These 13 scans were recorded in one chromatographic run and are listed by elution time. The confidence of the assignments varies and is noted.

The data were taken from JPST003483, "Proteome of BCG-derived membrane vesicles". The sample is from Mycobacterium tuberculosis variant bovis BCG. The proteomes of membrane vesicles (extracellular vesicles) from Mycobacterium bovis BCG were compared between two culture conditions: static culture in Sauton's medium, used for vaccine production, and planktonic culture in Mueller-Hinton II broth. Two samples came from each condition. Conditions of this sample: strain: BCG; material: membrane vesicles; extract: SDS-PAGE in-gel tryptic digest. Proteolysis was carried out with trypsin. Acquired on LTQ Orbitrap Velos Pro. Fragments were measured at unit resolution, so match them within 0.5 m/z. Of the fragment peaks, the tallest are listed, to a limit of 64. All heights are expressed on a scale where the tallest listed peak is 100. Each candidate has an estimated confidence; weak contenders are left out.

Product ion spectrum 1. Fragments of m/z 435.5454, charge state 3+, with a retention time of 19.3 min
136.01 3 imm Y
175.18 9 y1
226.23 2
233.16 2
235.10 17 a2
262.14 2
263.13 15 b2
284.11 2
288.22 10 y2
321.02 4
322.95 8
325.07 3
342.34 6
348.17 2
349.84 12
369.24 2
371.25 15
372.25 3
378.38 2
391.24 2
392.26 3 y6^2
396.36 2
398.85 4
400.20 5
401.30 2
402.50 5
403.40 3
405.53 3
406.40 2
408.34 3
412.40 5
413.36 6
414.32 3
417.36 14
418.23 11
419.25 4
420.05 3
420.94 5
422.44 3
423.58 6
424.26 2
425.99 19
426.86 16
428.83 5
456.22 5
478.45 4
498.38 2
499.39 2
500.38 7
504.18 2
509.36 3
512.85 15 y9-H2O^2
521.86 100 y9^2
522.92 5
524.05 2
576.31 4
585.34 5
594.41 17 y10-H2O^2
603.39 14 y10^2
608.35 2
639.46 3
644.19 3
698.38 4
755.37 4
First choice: VYSATADH(+57.02)DIR
Conf.: weak, 55%
Alternative assignments: VYSATAD(+57.02)HDIR [very weak, 10%]; VYSATADHD(+57.02)IR [very weak, 5%]; other [very weak, 30%]

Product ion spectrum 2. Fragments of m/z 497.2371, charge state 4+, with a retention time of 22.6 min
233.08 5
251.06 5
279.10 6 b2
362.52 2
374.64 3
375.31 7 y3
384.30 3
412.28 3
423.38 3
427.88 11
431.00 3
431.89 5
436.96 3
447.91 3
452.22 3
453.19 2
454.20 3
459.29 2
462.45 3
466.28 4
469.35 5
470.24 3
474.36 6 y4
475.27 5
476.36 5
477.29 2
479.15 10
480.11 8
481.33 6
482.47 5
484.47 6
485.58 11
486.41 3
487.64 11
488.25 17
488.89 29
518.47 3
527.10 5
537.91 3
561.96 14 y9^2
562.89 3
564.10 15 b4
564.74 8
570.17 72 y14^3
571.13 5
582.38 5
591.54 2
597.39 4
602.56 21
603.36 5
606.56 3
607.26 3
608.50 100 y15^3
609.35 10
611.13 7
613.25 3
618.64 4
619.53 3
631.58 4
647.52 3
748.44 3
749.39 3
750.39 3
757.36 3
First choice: YDEREGNSC(+71.04)HIHVSLR
Conf.: strong, 85%
Alternative assignments: other [very weak, 15%]
PTMs: propionamide on C9; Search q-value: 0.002; Protein match: Glutamine synthetase (glnA4, A0A045IFV7)

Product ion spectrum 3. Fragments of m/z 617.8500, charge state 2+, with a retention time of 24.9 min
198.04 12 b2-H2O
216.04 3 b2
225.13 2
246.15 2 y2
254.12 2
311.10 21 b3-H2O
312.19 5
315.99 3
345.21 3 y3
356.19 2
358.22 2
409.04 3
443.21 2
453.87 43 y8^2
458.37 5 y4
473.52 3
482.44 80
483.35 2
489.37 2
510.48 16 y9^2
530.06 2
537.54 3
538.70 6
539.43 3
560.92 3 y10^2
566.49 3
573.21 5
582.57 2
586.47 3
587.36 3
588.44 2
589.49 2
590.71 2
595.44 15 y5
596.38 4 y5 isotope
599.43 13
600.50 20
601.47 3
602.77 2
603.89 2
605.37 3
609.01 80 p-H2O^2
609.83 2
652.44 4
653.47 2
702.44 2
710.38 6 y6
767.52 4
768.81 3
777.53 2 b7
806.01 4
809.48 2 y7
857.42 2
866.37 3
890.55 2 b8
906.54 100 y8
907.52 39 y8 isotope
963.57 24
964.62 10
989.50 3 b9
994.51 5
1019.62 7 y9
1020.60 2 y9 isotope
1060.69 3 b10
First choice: (+57.02)-GTIPVDHIVAR
Conf.: very weak, 30%
Alternative assignments: other [moderate, 70%]

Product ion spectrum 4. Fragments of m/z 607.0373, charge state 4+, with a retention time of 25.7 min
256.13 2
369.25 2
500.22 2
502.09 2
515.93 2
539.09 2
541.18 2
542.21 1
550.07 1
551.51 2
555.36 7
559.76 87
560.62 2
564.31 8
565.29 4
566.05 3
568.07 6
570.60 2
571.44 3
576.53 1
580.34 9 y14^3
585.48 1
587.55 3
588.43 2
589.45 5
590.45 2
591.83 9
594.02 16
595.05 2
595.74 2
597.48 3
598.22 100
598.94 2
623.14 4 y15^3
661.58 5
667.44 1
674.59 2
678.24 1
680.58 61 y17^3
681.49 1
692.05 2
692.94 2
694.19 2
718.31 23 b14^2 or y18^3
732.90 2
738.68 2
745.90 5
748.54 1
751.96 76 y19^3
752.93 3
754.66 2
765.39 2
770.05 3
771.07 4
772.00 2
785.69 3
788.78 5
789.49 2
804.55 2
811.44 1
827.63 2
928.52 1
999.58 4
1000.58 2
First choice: ATTIGDEDRNFAGSC(+57.02)YVH(+57.02)VQK
Conf.: moderate, 70%
Alternative assignments: other [very weak, 30%]

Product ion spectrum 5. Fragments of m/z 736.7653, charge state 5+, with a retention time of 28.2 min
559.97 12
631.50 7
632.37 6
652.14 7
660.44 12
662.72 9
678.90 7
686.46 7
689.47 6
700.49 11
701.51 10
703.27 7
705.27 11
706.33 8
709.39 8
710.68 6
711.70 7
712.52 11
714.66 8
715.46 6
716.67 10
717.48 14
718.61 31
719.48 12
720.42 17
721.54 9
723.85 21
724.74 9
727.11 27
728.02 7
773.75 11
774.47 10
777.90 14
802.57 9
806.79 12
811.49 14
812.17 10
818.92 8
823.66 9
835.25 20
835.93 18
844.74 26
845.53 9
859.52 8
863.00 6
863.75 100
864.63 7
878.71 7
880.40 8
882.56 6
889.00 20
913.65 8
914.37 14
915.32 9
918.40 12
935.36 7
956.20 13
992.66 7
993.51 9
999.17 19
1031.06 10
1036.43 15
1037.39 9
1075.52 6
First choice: none found

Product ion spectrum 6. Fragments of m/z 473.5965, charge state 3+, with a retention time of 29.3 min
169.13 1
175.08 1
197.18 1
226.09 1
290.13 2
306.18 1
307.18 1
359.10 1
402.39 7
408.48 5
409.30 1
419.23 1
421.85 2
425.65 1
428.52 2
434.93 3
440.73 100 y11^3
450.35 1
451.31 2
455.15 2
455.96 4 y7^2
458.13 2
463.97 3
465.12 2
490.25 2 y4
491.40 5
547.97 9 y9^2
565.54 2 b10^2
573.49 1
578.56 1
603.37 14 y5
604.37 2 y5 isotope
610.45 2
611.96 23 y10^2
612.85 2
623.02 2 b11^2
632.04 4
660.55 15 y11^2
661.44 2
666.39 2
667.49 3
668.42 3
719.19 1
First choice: VPQLAIH(+57.02)LAEDR
Conf.: moderate, 75%
Alternative assignments: other [very weak, 25%]

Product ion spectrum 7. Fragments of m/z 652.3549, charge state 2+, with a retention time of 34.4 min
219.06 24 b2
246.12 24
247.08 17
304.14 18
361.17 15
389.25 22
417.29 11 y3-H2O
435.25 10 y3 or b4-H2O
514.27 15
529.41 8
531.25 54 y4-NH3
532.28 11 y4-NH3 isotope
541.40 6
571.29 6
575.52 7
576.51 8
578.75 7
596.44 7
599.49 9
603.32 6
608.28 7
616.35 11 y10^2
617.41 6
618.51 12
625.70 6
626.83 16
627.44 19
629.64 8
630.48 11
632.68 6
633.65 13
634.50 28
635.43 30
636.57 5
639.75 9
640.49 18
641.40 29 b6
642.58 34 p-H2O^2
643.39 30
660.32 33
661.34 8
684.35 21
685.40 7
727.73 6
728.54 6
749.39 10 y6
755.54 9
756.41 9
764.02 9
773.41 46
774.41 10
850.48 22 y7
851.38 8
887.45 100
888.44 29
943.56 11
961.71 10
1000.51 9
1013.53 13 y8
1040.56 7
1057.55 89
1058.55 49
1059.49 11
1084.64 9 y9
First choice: AFAYTSNIFIR selected as M+1
Conf.: strong, 90%
Alternative assignments: none found
PTMs: none; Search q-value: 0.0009; Protein match: Ribonuclease Z (rnz, A0A2I7WDN2)

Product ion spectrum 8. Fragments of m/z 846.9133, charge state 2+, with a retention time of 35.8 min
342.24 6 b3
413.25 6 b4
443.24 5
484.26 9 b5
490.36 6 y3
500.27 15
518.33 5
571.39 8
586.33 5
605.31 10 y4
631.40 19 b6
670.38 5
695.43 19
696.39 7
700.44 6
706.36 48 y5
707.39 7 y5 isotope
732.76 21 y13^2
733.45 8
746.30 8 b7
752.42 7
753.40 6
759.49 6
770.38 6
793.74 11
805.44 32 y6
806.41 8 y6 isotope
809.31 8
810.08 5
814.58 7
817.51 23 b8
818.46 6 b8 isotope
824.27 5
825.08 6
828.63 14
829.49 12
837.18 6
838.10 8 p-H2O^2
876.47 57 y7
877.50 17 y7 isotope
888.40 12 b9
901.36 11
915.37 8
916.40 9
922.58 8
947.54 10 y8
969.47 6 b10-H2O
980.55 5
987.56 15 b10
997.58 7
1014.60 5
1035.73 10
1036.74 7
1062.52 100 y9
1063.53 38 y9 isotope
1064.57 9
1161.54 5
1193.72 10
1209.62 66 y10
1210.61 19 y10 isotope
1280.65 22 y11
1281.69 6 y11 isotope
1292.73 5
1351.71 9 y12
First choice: VELAAFN(+0.98)AAVTDWER
Conf.: very strong, 99%
Alternative assignments: none found
PTMs: deamidation on N7; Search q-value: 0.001; Protein match: Glutamine synthetase (glnA4, A0A045IFV7)

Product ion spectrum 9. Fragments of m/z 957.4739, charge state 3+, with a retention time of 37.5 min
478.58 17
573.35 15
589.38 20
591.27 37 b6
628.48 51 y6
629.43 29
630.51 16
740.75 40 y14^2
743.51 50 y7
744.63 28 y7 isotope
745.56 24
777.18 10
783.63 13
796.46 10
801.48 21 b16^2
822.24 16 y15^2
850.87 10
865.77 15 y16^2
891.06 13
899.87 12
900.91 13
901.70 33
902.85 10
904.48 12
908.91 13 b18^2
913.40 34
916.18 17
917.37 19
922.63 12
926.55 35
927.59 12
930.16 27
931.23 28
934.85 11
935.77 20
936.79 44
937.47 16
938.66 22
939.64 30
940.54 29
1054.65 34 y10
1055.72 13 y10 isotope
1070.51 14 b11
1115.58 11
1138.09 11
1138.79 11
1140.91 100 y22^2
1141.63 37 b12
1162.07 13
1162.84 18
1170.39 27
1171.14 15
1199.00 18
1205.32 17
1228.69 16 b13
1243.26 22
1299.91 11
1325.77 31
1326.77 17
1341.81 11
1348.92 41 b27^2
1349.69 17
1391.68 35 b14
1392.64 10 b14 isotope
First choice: GSSTE(+14.02)DPGPDLASYPLSQVPDDAAVLVR
Conf.: very weak, 25%
Alternative assignments: GSSTED(+14.02)PGPDLASYPLSQVPDDAAVLVR [very weak, 10%]; other [moderate, 65%]

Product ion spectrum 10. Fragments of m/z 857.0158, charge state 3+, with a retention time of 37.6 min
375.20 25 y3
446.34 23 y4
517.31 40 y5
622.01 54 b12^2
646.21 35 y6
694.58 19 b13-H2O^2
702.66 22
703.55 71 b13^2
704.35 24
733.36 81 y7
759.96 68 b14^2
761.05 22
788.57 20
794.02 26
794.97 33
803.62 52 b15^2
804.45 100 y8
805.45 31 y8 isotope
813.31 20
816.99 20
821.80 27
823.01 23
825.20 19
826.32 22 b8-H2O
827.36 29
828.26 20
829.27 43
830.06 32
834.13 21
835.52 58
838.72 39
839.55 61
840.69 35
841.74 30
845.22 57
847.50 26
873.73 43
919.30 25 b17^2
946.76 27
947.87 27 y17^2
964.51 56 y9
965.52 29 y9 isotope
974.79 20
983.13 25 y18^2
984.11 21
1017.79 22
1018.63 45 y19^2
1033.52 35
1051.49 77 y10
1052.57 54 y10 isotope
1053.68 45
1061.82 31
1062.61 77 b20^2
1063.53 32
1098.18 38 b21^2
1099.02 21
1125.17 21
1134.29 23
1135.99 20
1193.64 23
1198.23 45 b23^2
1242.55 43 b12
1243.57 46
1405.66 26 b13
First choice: SPDFSAADADIVYLSC(+57.02)ASEAAAER with an iron(III) ion in place of three protons (+52.911 Da) (unlocalised)
Conf.: strong, 90%
Alternative assignments: none found

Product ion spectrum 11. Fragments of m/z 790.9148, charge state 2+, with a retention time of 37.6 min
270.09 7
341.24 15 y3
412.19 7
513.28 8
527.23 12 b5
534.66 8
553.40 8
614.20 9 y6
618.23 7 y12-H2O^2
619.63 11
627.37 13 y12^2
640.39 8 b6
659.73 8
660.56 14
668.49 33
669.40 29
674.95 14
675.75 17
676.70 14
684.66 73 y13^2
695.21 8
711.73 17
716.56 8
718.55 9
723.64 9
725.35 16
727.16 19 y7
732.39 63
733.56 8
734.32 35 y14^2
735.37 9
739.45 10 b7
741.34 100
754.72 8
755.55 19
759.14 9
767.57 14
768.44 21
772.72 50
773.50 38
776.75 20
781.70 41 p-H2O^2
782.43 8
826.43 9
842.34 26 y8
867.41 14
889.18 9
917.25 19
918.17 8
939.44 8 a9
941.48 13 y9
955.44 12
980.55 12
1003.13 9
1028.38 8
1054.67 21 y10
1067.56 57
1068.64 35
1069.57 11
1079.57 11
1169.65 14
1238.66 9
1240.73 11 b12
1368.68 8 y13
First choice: LVDQALVDLDGTPD(-18.01)K
Conf.: strong, 85%
Alternative assignments: other [very weak, 15%]
PTMs: dehydration on D14; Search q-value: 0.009; Protein match: Enolase (eno, P9WNL1)

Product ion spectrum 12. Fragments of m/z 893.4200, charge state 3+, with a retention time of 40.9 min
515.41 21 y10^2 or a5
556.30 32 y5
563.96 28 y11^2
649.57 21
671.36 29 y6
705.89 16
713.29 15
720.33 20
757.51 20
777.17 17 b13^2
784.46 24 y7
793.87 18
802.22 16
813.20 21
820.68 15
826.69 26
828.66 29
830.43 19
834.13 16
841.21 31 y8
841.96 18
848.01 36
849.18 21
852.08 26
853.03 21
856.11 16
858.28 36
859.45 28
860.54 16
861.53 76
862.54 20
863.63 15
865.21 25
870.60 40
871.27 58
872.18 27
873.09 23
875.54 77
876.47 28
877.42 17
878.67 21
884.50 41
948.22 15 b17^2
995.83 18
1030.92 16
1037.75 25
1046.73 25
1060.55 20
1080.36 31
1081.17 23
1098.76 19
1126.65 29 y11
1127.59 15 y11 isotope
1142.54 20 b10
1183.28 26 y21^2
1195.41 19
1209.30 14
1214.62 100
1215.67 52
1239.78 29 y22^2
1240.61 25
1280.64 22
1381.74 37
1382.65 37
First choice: SLINDPELLFLDEPTSGLDPVNAR and an iron(III) ion in place of three protons (+52.911 Da), position not fixed by the fragments
Conf.: weak, 40%
Alternative assignments: other [weak, 60%]

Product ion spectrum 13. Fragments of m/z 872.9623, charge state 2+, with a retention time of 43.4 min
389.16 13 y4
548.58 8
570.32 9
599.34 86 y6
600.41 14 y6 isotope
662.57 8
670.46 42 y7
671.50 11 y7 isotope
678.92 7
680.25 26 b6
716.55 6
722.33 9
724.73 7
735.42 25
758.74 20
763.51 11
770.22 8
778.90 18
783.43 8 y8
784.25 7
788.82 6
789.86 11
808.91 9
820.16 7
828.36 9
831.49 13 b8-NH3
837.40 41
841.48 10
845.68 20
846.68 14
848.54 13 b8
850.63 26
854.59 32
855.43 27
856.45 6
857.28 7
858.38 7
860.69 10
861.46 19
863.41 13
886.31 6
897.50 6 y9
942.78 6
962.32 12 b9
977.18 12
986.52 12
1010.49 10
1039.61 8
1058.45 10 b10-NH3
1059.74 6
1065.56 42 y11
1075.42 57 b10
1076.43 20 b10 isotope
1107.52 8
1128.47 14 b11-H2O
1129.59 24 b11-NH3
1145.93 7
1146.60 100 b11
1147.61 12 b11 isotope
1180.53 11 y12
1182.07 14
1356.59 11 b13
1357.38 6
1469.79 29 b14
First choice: NTFTTDPANLAPLLSGL
Conf.: very strong, 99%
Alternative assignments: none found
PTMs: none; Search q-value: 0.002